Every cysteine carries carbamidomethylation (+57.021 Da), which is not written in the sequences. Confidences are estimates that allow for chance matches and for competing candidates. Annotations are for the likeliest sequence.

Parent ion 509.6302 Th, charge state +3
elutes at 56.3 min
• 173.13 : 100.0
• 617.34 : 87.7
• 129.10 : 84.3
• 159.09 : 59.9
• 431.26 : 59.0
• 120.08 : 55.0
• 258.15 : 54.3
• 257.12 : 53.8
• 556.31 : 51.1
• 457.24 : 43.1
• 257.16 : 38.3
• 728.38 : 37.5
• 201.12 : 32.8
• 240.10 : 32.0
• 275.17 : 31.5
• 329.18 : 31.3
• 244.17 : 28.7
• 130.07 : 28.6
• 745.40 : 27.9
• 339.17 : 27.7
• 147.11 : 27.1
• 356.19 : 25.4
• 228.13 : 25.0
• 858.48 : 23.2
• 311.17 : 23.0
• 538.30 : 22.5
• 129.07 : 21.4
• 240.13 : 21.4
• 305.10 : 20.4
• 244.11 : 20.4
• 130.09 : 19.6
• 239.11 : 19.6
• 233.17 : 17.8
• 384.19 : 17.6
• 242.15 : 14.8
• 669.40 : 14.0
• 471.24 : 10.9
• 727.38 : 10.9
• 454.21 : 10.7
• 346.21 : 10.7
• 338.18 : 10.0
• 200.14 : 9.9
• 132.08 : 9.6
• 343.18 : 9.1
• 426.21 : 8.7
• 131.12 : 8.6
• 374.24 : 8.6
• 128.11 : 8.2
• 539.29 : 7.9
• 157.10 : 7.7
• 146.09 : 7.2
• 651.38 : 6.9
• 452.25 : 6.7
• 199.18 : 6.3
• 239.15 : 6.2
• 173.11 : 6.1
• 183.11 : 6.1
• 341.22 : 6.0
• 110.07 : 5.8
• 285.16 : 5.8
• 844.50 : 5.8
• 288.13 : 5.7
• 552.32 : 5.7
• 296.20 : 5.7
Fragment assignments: 147.11 y1+ +K; 275.17 y2+ +Q; 374.24 y3+ +V; 431.26 y4+ +G; 617.34 y5+ +W; 745.40 y6+ +Q; 858.48 y7+ +L; 201.12 b2+ +TV; 329.18 b3+ +Q; 457.24 b4+ +Q; 556.31 b5+ +V; 669.40 b6+ +L; 129.10 y1-H2O+; 130.09 y1-NH3+; 257.16 y2-H2O+; 258.15 y2-NH3+; 728.38 y6-NH3+; 183.11 b2-H2O+; 311.17 b3-H2O+; 538.30 b5-H2O+; 539.29 b5-NH3+; 651.38 b6-H2O+; 173.13 a2+; 157.10 int GV; 200.14 int VQ-CO; 228.13 int VQ; 242.15 int LQ; 244.11 int WG; 257.12 int QQ; 285.16 int GVQ; 341.22 int QVL; 343.18 int WGV; 356.19 int VQQ; 471.24 int QWGV; 159.09 immonium W
Best hit: TVQQVLLQWGVQK
Conf.: 99%
Precursor mass error: +4.6 ppm; Bond coverage: 11 of 12; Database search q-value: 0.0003; Protein match: NADP-dependent oxidoreductase domain-containing protein (SMACR_01090, A0A8S8ZGU4); Residues: 252-264; Residues whose order the peaks leave open: T1-V2

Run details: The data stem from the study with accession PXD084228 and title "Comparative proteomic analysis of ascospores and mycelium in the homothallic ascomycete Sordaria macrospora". The sample originates from Sordaria macrospora. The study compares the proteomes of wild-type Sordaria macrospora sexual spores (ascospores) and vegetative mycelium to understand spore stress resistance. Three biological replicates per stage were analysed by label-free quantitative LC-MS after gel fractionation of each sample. Mycelium (liquid SWG, 4 days) or ascospores (solid SWG, 9-12 days) ground in liquid nitrogen, lysed; 12% SDS-PAGE lanes cut into 6 slices, in-gel digestion, C18 STAGE tips; nanoLC C18 on Q Exactive HF, data-dependent top-10 HCD. Experimental condition: genotype: wild type; medium: SWG medium. The proteins were cleaved with trypsin. Spectra were recorded on Q Exactive HF using HCD fragmentation.